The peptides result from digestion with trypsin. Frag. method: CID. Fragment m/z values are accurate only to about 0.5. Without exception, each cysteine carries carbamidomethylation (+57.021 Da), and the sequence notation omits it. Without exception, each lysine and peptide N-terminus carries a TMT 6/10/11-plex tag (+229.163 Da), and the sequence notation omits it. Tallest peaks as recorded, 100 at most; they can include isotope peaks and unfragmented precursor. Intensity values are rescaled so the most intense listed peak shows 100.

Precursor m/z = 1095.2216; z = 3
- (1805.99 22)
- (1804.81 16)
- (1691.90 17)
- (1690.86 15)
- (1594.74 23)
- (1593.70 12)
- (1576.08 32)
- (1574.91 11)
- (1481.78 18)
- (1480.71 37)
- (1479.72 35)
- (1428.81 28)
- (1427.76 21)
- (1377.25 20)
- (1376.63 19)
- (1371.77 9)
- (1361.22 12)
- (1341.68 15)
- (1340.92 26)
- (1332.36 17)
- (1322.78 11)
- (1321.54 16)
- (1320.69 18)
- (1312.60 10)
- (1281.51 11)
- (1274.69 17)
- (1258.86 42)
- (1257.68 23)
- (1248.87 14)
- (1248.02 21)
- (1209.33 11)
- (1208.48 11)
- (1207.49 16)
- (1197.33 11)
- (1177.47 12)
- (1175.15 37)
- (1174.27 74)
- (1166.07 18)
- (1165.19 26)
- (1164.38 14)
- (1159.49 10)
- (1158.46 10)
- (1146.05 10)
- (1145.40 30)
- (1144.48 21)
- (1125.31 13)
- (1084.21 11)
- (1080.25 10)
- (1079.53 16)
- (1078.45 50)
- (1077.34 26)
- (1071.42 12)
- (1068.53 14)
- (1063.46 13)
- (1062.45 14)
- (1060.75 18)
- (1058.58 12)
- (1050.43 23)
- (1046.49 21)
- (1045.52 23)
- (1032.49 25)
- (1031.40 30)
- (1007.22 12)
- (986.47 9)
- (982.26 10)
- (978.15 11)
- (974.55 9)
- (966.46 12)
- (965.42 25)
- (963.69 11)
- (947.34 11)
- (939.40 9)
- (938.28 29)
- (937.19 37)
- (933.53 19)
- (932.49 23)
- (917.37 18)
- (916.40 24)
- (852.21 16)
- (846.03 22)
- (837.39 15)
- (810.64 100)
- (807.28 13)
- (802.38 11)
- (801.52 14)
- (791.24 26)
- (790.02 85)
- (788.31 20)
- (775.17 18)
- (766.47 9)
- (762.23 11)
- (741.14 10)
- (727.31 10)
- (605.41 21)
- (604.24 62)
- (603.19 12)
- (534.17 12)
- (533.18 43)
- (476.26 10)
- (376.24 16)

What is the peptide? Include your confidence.
ATSDFTLLELNNAANPAFNLFWAGWDR
Reliability: firm
Close rivals: none found

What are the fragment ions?
476.26 = y3, 533.18 = y4, 534.17 = y4 13C, 604.24 = y5 or b4, 790.02 = y6, 801.52 = b13-H2O²⁺, 810.64 = b13²⁺, 846.03 = b14²⁺, 852.21 = b6, 937.19 = y7, 947.34 = b7-H2O, 965.42 = b7, 966.46 = b7 13C, 978.15 = b17-H2O²⁺, 982.26 = y17²⁺, 1050.43 = y8, 1060.75 = b18²⁺, 1078.45 = b8, 1079.53 = b8 13C, 1164.38 = y9, 1165.19 = b20-H2O²⁺, 1174.27 = b20²⁺, 1207.49 = b9, 1208.48 = b9 13C, 1320.69 = b10, 1321.54 = b10 13C, 1340.92 = y23²⁺ or b22²⁺, 1479.72 = y12, 1480.71 = y12 13C, 1593.70 = y13, 1690.86 = b14, 1691.90 = b14 13C, 1804.81 = b15, 1805.99 = b15 13C

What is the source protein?
Protease 1 (P15636, Achromobacter lyticus), residues 315 to 341.